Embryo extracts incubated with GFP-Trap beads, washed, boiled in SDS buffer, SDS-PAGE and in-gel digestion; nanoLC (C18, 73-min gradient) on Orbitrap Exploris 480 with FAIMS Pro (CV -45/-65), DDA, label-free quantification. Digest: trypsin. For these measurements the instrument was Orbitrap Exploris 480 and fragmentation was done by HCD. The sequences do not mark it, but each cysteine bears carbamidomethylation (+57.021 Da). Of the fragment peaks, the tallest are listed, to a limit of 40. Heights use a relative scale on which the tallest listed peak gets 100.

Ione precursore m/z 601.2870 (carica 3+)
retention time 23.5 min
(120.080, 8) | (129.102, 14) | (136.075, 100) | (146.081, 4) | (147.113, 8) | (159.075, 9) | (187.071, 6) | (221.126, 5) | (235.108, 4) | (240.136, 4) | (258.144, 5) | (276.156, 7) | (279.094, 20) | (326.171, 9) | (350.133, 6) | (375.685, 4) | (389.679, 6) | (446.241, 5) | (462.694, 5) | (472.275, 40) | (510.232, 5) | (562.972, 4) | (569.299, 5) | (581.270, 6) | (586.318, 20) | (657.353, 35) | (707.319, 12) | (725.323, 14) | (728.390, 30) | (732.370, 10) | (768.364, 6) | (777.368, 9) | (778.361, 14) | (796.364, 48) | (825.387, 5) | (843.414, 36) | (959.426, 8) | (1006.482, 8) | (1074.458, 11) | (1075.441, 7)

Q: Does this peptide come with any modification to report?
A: Yes. To be listed: oxidation on M4.

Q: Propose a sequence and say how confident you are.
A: KSFM(ox)AGSAYDAANPVEK
Confidence: 0.99

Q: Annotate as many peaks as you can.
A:
120.080,imm(F)
129.102,y1-H2O
136.075,imm(Y)
147.113,y1
159.075,int SA
187.071,int DA
235.108,int SF
258.144,y2-H2O
276.156,y2
326.171,int PVE
350.133,int AYD
389.679,b8-H2O++
446.241,b4-CH4SO
472.275,y4
510.232,b4
569.299,y5-NH3
581.270,b5
586.318,y5
657.353,y6
707.319,b7-H2O
725.323,b7
728.390,y7
732.370,b8-CH4SO
768.364,a8
778.361,b8-H2O
796.364,b8
843.414,y8
959.426,b9
1006.482,y9
1074.458,b10